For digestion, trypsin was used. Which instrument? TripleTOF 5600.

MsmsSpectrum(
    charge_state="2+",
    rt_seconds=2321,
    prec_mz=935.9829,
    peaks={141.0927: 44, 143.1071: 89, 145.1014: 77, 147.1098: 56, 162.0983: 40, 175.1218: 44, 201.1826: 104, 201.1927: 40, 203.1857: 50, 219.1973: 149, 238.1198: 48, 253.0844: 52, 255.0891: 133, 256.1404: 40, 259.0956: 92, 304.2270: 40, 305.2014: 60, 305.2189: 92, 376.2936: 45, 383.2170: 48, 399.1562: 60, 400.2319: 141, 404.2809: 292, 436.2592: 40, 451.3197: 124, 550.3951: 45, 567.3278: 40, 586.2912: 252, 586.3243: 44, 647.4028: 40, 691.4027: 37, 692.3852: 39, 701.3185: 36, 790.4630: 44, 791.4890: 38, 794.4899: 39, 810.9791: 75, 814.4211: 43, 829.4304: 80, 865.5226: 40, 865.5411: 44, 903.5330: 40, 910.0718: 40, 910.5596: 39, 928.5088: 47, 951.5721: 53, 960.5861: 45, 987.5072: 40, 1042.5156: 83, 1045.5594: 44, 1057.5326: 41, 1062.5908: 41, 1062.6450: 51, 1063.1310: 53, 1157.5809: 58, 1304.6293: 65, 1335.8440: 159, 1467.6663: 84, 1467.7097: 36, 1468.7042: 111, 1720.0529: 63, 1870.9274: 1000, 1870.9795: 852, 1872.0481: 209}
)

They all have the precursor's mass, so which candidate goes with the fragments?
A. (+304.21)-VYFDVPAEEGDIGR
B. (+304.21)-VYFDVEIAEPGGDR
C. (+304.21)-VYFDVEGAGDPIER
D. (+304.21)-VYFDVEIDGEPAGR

Pick D, (+304.21)-VYFDVEIDGEPAGR.

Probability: 0.99
Annotation: 175.1218 (y1 +R), 400.2319 (y4 +PAG), 586.2912 (y6 +GE), 701.3185 (y7 +D), 814.4211 (y8 +I), 1042.5156 (y10 +VE), 1304.6293 (y12 +FD), 1467.6663 (y13 +Y), 404.2809 (b1 +(+304.21)-V), 829.4304 (b4 +YFD), 928.5088 (b5 +V), 1057.5326 (b6 +E), 376.2936 (a1)